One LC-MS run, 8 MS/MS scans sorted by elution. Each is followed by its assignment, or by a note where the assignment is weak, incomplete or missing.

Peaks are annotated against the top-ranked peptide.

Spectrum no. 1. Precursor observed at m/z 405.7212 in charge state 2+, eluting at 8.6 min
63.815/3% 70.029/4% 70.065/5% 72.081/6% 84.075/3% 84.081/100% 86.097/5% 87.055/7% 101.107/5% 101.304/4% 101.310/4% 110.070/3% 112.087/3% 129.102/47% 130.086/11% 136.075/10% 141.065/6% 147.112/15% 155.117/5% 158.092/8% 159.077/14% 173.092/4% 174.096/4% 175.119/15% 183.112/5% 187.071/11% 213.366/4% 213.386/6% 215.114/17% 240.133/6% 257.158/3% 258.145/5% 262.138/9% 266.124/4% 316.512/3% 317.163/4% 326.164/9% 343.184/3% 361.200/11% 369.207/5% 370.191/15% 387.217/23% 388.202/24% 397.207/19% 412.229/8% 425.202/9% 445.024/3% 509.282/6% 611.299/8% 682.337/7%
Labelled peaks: 147.112 -> y1, 262.138 -> y2, 425.202 -> y3, 611.299 -> y5, 682.337 -> y6, 129.102 -> y1-H2O, 130.086 -> y1-NH3, 183.112 -> b2-NH3, 369.207 -> b4-NH3, 101.107 -> a1, 397.207 -> prec-NH3^2, 240.133 -> int ASV-H2O, 258.145 -> int ASV, 72.081 -> Imm-V, 84.081 -> Imm-K-NH3, 136.075 -> Imm-Y
Likeliest peptide: KASVYDK, 80%; or KATFTDK, 5%

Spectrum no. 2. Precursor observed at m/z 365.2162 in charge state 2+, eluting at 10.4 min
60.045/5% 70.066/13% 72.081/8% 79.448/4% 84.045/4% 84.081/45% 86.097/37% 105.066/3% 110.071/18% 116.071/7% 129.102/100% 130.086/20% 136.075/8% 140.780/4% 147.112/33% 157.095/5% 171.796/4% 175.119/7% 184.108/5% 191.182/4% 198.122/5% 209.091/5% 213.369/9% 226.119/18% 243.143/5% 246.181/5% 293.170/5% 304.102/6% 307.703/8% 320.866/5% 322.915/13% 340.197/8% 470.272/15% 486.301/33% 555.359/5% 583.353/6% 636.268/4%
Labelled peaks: none
Likeliest peptide: unknown

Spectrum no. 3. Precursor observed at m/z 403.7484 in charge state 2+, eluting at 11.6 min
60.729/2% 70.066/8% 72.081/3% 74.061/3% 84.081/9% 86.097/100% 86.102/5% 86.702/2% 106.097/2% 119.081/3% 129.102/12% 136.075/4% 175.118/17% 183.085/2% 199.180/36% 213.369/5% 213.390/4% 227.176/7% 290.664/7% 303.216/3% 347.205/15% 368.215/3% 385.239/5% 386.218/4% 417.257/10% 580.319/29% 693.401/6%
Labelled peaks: none
Likeliest peptide: unknown

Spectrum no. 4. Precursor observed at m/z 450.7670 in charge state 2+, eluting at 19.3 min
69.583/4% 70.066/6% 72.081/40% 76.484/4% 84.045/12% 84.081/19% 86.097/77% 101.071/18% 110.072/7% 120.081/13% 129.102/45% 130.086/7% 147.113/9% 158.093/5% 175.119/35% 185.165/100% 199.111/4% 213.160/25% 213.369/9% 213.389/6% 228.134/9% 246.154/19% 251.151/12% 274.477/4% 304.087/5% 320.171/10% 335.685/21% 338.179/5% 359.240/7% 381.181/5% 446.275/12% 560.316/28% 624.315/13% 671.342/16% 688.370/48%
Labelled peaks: 175.119 -> y1, 246.154 -> y2, 359.240 -> y3, 446.275 -> y4, 560.316 -> y5, 688.370 -> y6, 213.160 -> b2, 158.093 -> y1-NH3, 671.342 -> y6-NH3, 335.685 -> y6-H2O^2, 185.165 -> a2, 228.134 -> int VQ, 72.081 -> Imm-V, 84.045 -> Imm-Q-NH3, 86.097 -> Imm-L/I, 101.071 -> Imm-Q
Likeliest peptide: LVQNSIAR, 98%
Calculated mass: 899.5189 Da; Intensity explained: 72%; Backbone bonds with an ion: 6 of 7; Source protein: Peptidase family M48 (SAMN05192540_0291, A0A1H4JET7); Protein positions: 82-89

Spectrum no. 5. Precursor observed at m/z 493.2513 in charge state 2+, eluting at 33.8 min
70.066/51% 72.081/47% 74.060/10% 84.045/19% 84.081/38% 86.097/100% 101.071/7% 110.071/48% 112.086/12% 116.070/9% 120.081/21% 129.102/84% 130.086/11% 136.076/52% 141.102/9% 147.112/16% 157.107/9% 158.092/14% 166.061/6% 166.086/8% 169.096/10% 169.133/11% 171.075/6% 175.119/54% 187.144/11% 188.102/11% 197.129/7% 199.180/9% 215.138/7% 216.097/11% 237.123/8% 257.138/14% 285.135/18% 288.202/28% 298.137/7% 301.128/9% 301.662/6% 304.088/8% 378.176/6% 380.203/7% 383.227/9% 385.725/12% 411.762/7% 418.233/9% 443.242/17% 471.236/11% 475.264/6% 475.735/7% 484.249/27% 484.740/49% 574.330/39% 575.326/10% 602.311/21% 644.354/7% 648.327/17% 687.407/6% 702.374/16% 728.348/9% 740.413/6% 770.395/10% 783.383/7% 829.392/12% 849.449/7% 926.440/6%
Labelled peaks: 175.119 -> y1, 728.348 -> y5, 829.392 -> y6, 648.327 -> b5, 157.107 -> y1-H2O, 158.092 -> y1-NH3, 378.176 -> y3-NH3, 484.249 -> prec-H2O^2, 484.740 -> prec-NH3^2, 74.060 -> Imm-T, 112.086 -> Imm-R-NH3, 120.081 -> Imm-F, 136.076 -> Imm-Y
Likeliest peptide: RTFWGYR, 75%

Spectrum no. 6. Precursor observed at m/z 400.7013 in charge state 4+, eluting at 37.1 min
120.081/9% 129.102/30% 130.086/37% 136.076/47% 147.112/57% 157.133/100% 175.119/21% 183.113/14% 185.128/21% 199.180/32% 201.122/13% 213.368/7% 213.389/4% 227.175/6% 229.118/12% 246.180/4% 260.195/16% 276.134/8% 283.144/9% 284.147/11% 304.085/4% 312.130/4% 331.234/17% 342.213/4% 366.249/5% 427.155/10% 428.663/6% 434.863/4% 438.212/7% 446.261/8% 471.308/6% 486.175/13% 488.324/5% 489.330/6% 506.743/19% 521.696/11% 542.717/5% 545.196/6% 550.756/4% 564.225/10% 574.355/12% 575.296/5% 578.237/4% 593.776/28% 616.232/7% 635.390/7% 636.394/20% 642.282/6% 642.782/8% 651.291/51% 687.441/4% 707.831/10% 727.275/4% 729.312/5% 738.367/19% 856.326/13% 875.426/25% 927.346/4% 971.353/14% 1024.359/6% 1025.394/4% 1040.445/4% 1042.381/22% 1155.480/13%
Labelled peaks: none
Likeliest peptide: not identified

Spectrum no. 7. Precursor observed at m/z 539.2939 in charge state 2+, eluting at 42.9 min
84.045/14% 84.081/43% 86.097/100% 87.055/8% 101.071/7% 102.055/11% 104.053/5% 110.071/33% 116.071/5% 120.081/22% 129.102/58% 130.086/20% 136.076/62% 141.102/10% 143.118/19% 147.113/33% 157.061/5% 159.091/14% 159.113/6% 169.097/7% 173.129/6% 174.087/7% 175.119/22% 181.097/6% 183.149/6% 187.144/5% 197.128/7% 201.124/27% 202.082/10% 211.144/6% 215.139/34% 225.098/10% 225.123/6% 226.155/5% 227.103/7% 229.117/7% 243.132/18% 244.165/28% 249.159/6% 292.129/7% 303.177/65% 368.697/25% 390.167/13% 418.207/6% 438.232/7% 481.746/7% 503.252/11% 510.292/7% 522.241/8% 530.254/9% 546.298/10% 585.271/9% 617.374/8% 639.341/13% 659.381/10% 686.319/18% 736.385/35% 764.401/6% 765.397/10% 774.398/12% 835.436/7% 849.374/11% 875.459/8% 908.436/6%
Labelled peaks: 147.113 -> y1, 510.292 -> y4, 736.385 -> y6, 368.697 -> y6^2, 243.132 -> b2, 129.102 -> y1-H2O, 130.086 -> y1-NH3, 225.123 -> b2-H2O, 102.055 -> a1, 215.139 -> a2, 390.167 -> int PEY, 503.252 -> int PEYI, 84.045 -> Imm-E-H2O, 84.081 -> Imm-K-NH3, 86.097 -> Imm-L/I, 136.076 -> Imm-Y
Likeliest peptide: EIVPEYISK, 85%
Calculated mass: 1076.5754 Da; Intensity explained: 47%; Backbone bonds with an ion: 4 of 8; Source protein: NDP-sugar epimerase, includes UDP-GlcNAc-inverting 4,6-dehydratase FlaA1 and capsular polysaccharide biosynthesis protein EpsC (SAMN05192540_2564, A0A1H4QFL1); Protein positions: 610-618

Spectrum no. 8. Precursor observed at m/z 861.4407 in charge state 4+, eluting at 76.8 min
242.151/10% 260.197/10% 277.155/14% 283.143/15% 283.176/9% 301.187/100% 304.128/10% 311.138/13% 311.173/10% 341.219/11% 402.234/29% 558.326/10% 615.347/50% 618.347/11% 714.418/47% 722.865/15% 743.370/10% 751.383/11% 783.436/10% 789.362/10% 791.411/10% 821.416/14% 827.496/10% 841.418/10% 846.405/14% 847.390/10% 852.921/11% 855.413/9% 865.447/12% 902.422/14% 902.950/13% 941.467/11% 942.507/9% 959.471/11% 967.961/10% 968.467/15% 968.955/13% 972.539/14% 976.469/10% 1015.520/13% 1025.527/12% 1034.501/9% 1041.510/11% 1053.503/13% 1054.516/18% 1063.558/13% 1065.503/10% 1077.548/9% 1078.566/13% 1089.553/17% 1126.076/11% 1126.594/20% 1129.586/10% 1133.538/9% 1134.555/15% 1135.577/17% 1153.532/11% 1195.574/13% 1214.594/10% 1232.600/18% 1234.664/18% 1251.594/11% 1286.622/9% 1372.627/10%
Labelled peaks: none
Likeliest peptide: unassigned

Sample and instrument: Sample from Maribacter sp. MAR_2009_72. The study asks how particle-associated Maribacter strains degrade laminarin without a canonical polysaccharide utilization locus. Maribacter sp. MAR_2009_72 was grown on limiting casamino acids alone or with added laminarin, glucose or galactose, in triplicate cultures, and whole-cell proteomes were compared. The enzyme used for digestion was trypsin. The mass spectrometer used was Q Exactive HF, with HCD as the fragmentation method.